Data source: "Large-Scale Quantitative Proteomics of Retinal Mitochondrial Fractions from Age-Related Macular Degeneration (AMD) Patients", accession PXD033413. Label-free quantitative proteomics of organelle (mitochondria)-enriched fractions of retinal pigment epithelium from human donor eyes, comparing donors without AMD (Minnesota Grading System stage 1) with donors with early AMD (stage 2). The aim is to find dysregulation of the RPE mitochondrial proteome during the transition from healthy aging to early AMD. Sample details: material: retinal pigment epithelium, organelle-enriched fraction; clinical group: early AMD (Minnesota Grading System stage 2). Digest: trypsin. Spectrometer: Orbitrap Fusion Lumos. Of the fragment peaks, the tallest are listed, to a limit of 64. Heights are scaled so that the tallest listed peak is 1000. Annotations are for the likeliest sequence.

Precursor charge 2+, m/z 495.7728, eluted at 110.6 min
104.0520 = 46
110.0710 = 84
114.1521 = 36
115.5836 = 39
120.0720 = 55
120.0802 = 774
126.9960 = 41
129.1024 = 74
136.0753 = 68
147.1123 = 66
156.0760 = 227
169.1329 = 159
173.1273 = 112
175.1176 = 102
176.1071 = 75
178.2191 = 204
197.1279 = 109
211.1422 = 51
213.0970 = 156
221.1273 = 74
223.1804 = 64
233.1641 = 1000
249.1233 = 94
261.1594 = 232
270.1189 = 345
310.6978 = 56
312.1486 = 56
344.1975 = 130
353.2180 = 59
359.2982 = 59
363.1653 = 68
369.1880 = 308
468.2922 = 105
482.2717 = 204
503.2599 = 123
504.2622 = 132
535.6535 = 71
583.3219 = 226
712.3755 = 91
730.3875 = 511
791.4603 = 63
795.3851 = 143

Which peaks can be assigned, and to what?
233.16 = a2, 120.08 = imm F, 730.39 = y7, 270.12 = y3, 369.19 = y4, 261.16 = b2, 156.08 = y1, 583.32 = y6, 482.27 = y5, 213.10 = y2, 249.12 = internal FT, 712.38 = y7-18, 110.07 = imm H, 221.13 = internal FT-28

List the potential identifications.
FIFTLVGGH, probability 0.99

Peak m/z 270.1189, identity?
At m/z 270.1189: y3, corresponding to the last 3 residues (GGH), charge 1+.

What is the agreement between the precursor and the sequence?
theoretical_mz=495.7740; error=-2.4 ppm.

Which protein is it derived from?
2-hydroxyacyl-CoA lyase 2 (ILVBL, A1L0T0), residues 69 to 77.

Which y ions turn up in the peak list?
y1, y2, y3, y4, y5, y6 and y7.